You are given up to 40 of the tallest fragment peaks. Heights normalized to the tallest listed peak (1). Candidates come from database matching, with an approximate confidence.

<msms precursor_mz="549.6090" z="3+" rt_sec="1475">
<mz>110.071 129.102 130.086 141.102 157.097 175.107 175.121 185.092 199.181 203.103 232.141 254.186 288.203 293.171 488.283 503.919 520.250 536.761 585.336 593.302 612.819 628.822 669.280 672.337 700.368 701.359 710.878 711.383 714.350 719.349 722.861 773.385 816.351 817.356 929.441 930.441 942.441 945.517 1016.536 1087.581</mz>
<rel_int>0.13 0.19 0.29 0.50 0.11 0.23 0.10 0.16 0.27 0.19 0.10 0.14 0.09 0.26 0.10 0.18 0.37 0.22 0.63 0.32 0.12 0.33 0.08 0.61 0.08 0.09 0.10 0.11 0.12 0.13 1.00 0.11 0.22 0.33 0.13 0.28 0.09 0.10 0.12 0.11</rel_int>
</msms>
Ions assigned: 110.07 -> Imm-H, 175.11 -> a2, 175.12 -> y1, 185.09 -> b2-H2O, 203.10 -> b2, 232.14 -> y2, 536.76 -> y9++, 593.30 -> y10++, 628.82 -> y11++, 672.34 -> y12++, 714.35 -> y13-NH3++, 722.86 -> y13++, 773.39 -> y14++
Peptide matches:
1) TTTSALCAHLMREGR (99%)
Modifications: none
Elemental formula: C66H115N23O22S2
Calculated monoisotopic mass: 1645.8028 Da
Precursor mass error: +1.4 ppm
Share of listed intensity explained: 41%
Cleavages seen: 8 of 14
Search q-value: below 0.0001
Protein match: Multifunctional fusion protein (murB, B2UPW2)
Taxon: Akkermansia muciniphila
Measured neutral mass: 1645.805 Da
Residues whose order the peaks leave open: C7-E13

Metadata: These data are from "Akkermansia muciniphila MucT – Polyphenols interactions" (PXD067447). Species: Akkermansia muciniphila ATCC BAA-835. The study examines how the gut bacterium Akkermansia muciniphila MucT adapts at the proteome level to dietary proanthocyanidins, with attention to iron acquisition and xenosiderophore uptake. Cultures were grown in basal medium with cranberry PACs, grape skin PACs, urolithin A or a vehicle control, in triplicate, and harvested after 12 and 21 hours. Recorded for this sample: strain: MucT (ATCC BAA-835); material: cells; medium: basal medium; treatment: vehicle control; time: 21 h. Digestion: trypsin. Instrument and fragmentation method: Orbitrap Exploris 480, HCD.